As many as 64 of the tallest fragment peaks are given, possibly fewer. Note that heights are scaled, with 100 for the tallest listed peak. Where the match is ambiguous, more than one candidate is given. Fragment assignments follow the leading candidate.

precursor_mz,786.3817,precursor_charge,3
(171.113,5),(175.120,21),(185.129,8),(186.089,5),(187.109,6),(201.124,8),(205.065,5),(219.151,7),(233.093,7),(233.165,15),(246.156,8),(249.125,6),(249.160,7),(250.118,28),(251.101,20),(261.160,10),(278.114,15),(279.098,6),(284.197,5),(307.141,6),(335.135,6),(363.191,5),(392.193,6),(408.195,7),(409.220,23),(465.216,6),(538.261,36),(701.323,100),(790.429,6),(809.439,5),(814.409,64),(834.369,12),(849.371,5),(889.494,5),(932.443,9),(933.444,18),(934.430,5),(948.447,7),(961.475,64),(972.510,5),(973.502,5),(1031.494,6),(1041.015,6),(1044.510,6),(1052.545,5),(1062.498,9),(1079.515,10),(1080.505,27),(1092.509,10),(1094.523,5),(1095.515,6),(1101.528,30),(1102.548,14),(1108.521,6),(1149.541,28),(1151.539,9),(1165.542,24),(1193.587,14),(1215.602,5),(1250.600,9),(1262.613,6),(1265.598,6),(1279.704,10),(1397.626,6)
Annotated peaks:
y5	701.323
y7	961.475
y6	814.409
y4	538.261
a2	250.118
y9	1149.541
y3	409.220
y1	175.120
b2	278.114
internal-FL-CO	233.165
internal-FL	261.160
y8	1092.509
y2	246.156
b8	948.447
y10	1262.613
y3-NH3	392.193
b9	1095.515
b11	1265.598
y17-H2O^2	1031.494
internal-LG	171.113
b7	849.371
Putative peptide: NYAEAK[+57.0215]DVFLGMFLYEYAR
Chance of being right: 0.20
Alternative assignments: NYAEAKD[+57.0215]VFLGMFLYEYAR [0.15]; [+57.0215]-NYAEAKDVFLGMFLYEYAR [0.15]; NYAE[+57.0215]AKDVFLGMFLYEYAR [0.15]; none of these [0.35]
The site of the modification is ambiguous.
Observed mass: 2356.123 Da

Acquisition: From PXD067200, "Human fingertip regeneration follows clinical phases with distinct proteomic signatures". Species of origin: Homo sapiens. Experimental condition: material: wound fluid; clinical group: fingertip amputation wound; treatment: silicone finger cap. The protein sample was treated with trypsin for digestion. These spectra were measured on Q Exactive HF.